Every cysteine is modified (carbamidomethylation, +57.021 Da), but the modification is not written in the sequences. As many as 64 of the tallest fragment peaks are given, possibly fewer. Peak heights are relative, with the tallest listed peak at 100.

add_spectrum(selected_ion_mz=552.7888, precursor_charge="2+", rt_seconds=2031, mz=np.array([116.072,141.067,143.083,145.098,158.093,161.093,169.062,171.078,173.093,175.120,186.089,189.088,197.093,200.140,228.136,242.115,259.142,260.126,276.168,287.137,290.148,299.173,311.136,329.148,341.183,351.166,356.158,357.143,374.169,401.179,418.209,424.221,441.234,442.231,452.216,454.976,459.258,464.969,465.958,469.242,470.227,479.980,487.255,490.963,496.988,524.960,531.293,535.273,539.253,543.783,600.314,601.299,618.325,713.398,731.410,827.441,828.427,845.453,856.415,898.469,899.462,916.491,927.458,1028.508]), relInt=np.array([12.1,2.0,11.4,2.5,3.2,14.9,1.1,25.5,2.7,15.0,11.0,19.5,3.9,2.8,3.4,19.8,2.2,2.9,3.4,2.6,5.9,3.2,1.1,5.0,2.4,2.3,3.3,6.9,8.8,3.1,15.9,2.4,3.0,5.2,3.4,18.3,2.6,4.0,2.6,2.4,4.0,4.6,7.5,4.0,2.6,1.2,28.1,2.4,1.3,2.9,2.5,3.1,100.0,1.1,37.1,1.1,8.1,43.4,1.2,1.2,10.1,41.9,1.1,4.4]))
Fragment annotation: 145.098 [internal TA-CO], 158.093 [y_1-NH3], 161.093 [a_2], 171.078 [b_2-H2O], 173.093 [internal TA], 175.120 [y_1], 186.089 [internal AN], 189.088 [b_2], 200.140 [internal NL-CO], 228.136 [internal NL], 242.115 [b_3-H2O], 260.126 [b_3], 287.137 [internal TAN], 290.148 [y_2], 299.173 [internal ANL], 356.158 [b_4-H2O], 357.143 [b_4-NH3], 374.169 [b_4], 401.179 [y_3-NH3], 418.209 [y_3], 459.258 [a_5], 469.242 [b_5-H2O], 470.227 [b_5-NH3], 487.255 [b_5], 531.293 [y_4], 543.783 [prec-H2O^2], 600.314 [y_5-H2O], 601.299 [y_5-NH3], 618.325 [y_5], 713.398 [y_6-H2O], 731.410 [y_6], 827.441 [y_7-H2O], 828.427 [y_7-NH3], 845.453 [y_7], 899.462 [y_8-NH3], 916.491 [y_8]
Rank 1: STANLSLQDR
Estimated confidence: 99%
Molecular formula: C44H77N15O18
Theoretical neutral mass: 1103.5571 Da
Precursor mass error: +5.4 ppm
Matched intensity: 81%
Cleavages seen: 8 of 9
Source protein: UDP-N-acetylglucosamine transferase subunit ALG13 (ALG13, Q9NP73)
Neutral mass: 1103.563 Da
Stretches of unproven order: S1-T2

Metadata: Sample species: Homo sapiens. The experiment used HCD for fragmentation.